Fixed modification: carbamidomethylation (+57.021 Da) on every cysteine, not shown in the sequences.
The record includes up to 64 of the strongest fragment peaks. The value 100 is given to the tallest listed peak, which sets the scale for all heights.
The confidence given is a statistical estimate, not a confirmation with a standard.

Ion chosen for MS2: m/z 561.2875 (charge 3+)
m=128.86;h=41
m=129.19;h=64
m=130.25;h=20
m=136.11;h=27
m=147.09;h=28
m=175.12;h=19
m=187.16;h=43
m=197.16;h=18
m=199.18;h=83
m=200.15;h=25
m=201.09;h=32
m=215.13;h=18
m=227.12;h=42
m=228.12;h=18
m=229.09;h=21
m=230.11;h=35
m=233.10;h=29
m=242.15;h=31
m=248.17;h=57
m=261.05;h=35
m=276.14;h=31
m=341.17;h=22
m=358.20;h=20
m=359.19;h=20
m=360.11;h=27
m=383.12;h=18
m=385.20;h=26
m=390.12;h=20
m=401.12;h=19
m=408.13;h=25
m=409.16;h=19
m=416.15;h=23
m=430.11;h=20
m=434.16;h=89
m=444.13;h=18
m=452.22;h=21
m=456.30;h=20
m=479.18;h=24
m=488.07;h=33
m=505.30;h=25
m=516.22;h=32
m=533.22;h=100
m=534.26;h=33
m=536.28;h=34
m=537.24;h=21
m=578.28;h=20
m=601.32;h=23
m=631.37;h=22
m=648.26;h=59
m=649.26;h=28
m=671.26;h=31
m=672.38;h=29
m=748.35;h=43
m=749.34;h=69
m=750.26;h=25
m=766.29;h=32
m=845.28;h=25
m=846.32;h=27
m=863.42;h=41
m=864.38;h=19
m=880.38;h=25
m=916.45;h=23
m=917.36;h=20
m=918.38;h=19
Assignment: LKVEMFANTDVGETK 99%
Modifications: none
Calculated monoisotopic mass: 1680.8393 Da
Precursor mass error: +0.8 ppm
Matched intensity: 41%
Source protein: Pentapeptide repeat (Tery_0271, Q119S0)
Species: Trichodesmium erythraeum
Observed mass: 1680.841 Da
Stretches of unproven order: L1-K2, E4-M5, G12-E13
Matched peaks: 533.22 y5+ | 434.16 y4+ | 749.34 y7+ | 648.26 y6+ | 248.17 y2+ | 748.35 b6+ | 863.42 y8+ | 534.26 y5+ M+1 | 671.26 y12++ | 242.15 b2+ | 147.09 y1+ | 649.26 y6+ M+1 | 360.11 y3-NH3+ | 846.32 y8-NH3+ | 750.26 y7+ M+1 | 601.32 b5+ | 416.15 y4-H2O+ | 341.17 b3+ | 452.22 b4-H2O+ | 359.19 y3-H2O+ | 864.38 y8+ M+1

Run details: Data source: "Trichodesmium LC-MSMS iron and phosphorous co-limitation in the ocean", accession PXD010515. The sample under study is from Trichodesmium erythraeum IMS101. Proteolysis: trypsin. Mass spectrometer used: Orbitrap Fusion. Fragment m/z values are accurate only to about 0.5.